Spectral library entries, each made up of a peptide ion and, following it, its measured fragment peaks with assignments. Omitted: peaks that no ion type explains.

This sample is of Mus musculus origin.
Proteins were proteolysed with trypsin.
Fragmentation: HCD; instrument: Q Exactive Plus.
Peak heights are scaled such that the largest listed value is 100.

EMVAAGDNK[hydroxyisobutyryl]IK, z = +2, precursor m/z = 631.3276
```
102.055	4 <a1>
104.053	3 <immonium M>
115.087	6 <internal AA-CO>
129.103	4 <y1-H2O>
130.087	6 <y1-NH3>
143.082	5 <internal AA>
143.118	11 <internal VA-CO>
147.113	11 <y1>
171.113	13 <internal VA>
203.122	8 <internal MV-CO>
231.118	4 <internal MV>
233.096	100 <a2>
243.080	16 <b2-H2O>
260.198	7 <y2>
261.091	83 <b2>
329.183	12 <internal NK[hydroxyisobutyryl]>
342.149	45 <b3-H2O>
358.137	5 <internal AGDN>
360.159	15 <b3>
413.187	12 <b4-H2O>
431.198	3 <b4>
444.211	7 <internal DNK[hydroxyisobutyryl]>
474.329	13 <y3>
501.231	23 <internal GDNK[hydroxyisobutyryl]>
571.350	4 <y4-NH3>
588.375	26 <y4>
703.399	7 <y5>
760.423	63 <y6>
814.435	4 <y7-NH3>
831.460	69 <y7>
885.477	4 <y8-NH3>
902.497	89 <y8>
1001.566	27 <y9>
```
Reliability: high

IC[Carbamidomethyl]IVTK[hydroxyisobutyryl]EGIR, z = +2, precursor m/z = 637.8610
```
133.043	5 <immonium C(cam)>
173.128	4 <internal VT-CO>
175.120	32 <y1>
183.113	4 <internal VT-H2O>
201.123	9 <internal VT>
246.128	44 <a2>
274.123	71 <b2>
316.186	5 <internal TK[hydroxyisobutyryl]>
345.226	15 <y3>
387.207	13 <b3>
474.272	8 <y4>
670.392	5 <y5-H2O>
688.402	73 <y5>
789.450	67 <y6>
870.501	6 <y7-H2O>
888.519	94 <y7>
1001.601	100 <y8>
1161.636	28 <y9>
```
Reliability: high

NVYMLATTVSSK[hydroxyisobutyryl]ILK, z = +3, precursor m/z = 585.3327
```
104.053	5 <immonium M>
129.102	7 <y1-H2O>
130.087	11 <y1-NH3>
136.076	25 <immonium Y>
147.113	17 <y1>
173.129	15 <internal TV-CO>
185.130	4 <internal LA>
186.124	100 <a2>
187.145	24 <y3++>
201.125	11 <internal TV>
214.119	34 <b2>
217.137	8 <internal ML-CO>
245.133	5 <internal ML>
260.198	13 <y2>
263.139	3 <internal VY>
267.117	30 <internal YM-CO>
284.163	5 <internal SK[hydroxyisobutyryl]-H2O>
295.112	27 <internal YM>
302.174	9 <internal SK[hydroxyisobutyryl]>
316.170	3 <internal MLA>
371.193	17 <internal SSK[hydroxyisobutyryl]-H2O>
373.284	11 <y3>
377.183	28 <b3>
389.204	26 <internal SSK[hydroxyisobutyryl]>
408.197	13 <internal YML>
415.257	7 <internal SK[hydroxyisobutyryl]I>
479.231	5 <internal YMLA>
488.275	4 <internal VSSK[hydroxyisobutyryl]>
502.291	10 <internal SSK[hydroxyisobutyryl]I>
508.222	12 <b4>
587.418	9 <y4>
615.373	4 <y11-NH3++>
674.448	18 <y5>
675.315	4 <b6-NH3>
692.344	5 <b6>
761.479	76 <y6>
860.547	26 <y7>
961.592	12 <y8>
1062.643	6 <y9>
1133.678	6 <y10>
```
Reliability: high

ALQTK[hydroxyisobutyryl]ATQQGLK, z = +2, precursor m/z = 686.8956
```
101.071	51 <immonium Q>
129.103	16 <y1-H2O>
130.086	10 <y1-NH3>
147.113	26 <y1>
157.134	76 <a2>
185.129	30 <b2>
202.119	5 <internal QT-CO>
212.104	16 <internal QT-H2O>
230.114	14 <internal QT>
242.151	8 <internal LQ>
260.197	8 <y2>
286.176	6 <internal K[hydroxyisobutyryl]A>
313.188	17 <b3>
316.187	20 <internal TK[hydroxyisobutyryl]>
317.220	26 <y3>
369.213	8 <internal TK[hydroxyisobutyryl]A-H2O>
387.226	13 <internal TK[hydroxyisobutyryl]A>
396.225	7 <b4-H2O>
414.237	8 <b4>
426.238	5 <internal QTK[hydroxyisobutyryl]-H2O>
428.248	16 <y4-NH3>
444.248	6 <internal QTK[hydroxyisobutyryl]>
445.280	20 <y4>
556.311	14 <y5-NH3>
573.337	18 <y5>
585.830	31 <y10-H2O++>
610.358	5 <b5-H2O>
674.385	60 <y6>
727.409	11 <y7-H2O>
728.396	8 <y7-NH3>
745.423	100 <y7>
941.542	5 <y8-H2O>
959.554	41 <y8>
1060.607	66 <y9>
1171.632	18 <y10-NH3>
1188.660	13 <y10>
```
Reliability: high